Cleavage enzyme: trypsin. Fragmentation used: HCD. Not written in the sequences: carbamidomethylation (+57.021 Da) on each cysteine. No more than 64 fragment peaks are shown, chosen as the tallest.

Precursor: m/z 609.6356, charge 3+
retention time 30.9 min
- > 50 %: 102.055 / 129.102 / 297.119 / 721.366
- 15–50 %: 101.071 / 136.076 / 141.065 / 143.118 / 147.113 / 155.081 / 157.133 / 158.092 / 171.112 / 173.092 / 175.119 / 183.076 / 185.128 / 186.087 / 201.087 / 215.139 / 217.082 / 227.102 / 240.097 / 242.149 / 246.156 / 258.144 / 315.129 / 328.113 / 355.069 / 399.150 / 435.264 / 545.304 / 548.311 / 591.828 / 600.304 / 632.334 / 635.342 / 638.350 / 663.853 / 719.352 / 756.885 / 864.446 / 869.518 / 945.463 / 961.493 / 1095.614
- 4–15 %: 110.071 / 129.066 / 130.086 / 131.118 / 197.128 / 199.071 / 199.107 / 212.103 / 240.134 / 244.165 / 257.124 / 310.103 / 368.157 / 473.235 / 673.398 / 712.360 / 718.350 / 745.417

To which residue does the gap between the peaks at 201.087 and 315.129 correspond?
The spacing of 114.042 matches asparagine (N), whose residue mass is 114.043.

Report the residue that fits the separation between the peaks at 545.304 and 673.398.
With a residue mass of 128.095, lysine (K) matches the gap of 128.094.

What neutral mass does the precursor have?
1825.885 Da, i.e. (m/z − 1.00728) × 3.

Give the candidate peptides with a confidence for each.
EANAN[Deamidated]GSSPEPVKAVEAR (prob. 99%)

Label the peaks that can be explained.
a1: 102.055
internal AV-28: 143.118
y1-17: 158.092
internal AV: 171.112
a2: 173.092
y1: 175.119
b2-18: 183.076
internal AN: 186.087
internal PV: 197.128
internal PE-28: 199.107
b2: 201.087
internal PE: 227.102
y2: 246.156
internal ANA: 257.124
b3-18: 297.119
b3: 315.129
b4-18: 368.157
y8^2: 435.264
y5: 545.304
y10^2: 548.311
y11^2: 591.828
y12^2: 635.342
y13^2: 663.853
y6: 673.398
y14-18^2: 712.360
y14^2: 721.366
y15^2: 756.885
y8: 869.518
y10: 1095.614

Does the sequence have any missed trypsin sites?
1 found, after K13.